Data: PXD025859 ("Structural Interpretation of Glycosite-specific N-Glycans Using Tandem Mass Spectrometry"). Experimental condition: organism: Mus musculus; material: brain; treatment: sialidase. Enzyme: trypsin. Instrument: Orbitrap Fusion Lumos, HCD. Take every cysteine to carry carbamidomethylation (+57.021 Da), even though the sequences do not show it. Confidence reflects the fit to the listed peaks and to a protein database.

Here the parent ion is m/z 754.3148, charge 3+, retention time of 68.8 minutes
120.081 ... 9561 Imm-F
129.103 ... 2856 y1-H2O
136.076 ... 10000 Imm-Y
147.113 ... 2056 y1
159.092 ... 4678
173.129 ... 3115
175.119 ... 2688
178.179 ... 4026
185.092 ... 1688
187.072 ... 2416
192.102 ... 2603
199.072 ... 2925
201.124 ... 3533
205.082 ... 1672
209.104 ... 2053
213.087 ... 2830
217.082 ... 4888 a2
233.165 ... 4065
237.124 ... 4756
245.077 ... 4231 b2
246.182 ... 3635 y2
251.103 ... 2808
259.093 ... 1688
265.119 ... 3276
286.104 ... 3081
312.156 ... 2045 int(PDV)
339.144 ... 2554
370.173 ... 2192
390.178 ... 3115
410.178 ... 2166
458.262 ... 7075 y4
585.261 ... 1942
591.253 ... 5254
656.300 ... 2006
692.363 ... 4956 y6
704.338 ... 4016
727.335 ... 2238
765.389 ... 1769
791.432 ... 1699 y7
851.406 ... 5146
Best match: DQ[Deamidated]AGEYECSAENDVSFPDVK (fairly high, 85%); or none of these (very low, 15%)
Elemental formula: C94H137N23O40S
Bond coverage: 6 of 19